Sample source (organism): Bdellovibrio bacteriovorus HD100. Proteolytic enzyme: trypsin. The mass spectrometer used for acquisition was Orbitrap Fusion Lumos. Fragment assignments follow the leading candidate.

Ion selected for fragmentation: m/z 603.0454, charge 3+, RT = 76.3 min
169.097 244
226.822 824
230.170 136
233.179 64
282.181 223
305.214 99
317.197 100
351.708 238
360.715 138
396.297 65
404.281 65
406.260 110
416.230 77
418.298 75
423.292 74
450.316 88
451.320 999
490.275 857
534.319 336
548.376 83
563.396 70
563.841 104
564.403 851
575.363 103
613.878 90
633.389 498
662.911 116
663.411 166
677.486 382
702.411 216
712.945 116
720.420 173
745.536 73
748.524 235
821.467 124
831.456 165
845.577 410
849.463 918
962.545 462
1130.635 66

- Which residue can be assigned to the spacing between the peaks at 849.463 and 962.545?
  A gap of 113.082 fits leucine or isoleucine (L/I), residue mass 113.084.

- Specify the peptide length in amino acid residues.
  11 residues in total.

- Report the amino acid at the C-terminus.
  Lysine [K].

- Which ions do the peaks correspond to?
  y1	451.320
y2	564.403
y3	677.486
y4	748.524
y5	845.577
y5 2+	423.292
b1	406.260
b2	534.319
b3	633.389
b4	720.420
b5	849.463
b6	962.545
b8	1130.635
b4-H2O	702.411
b5-H2O	831.456
a5	821.467
internal-PA	169.097
internal-LPA	282.181
cleaved tag	305.214

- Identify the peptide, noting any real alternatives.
  [TMTpro]-TQVSELPAIIK[TMTpro] (secure, 99%)

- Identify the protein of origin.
  Putative lipopolysaccharide biosynthesis protein (Bd0618, Q6MQ65), residues 252 to 262.

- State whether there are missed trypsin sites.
  None were missed.

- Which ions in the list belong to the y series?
  y1, y2, y3, y4 and y5.